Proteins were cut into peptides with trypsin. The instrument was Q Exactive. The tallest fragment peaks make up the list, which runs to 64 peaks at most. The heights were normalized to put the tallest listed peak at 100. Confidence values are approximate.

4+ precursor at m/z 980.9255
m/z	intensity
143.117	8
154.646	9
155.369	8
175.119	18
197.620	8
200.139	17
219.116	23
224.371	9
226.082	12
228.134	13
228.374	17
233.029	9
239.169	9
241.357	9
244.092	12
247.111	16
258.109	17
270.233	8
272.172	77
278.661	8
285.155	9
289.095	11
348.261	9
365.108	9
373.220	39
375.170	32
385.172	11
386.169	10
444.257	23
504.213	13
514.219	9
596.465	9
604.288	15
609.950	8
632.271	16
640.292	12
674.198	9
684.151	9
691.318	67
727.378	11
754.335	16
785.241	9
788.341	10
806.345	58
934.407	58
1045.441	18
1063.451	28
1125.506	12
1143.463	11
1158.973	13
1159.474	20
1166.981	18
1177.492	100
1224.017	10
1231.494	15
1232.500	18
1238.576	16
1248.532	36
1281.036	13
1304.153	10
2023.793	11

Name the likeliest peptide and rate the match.
M[Oxidation]VQEQC[Carbamidomethyl]C[Carbamidomethyl]QNQLEELHC[Carbamidomethyl]ATGINLANEQDSC[Carbamidomethyl]ATPR, confident, 99%

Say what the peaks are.
175.119 is y1 | 200.139 is internal VQ-CO | 219.116 is a2 | 226.082 is internal NE-H2O | 228.134 is internal VQ | 244.092 is internal NE | 247.111 is b2 | 258.109 is internal QE | 272.172 is y2 | 285.155 is internal GIN | 289.095 is internal QC[Carbamidomethyl] | 373.220 is y3 | 375.170 is b3 | 386.169 is internal QEQ | 444.257 is y4 | 504.213 is b4 | 604.288 is y5 | 632.271 is b5 | 691.318 is y6 | 788.341 is y7-H2O | 806.345 is y7 | 934.407 is y8 | 1045.441 is y9-H2O | 1063.451 is y9 | 1159.474 is y10-H2O | 1166.981 is b19²⁺ | 1177.492 is y10 | 1231.494 is y11-NH3 | 1232.500 is y11-NH3 M+1 | 1248.532 is y11

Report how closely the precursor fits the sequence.
Against the calculated m/z of 980.9236, the error is +2.0 ppm.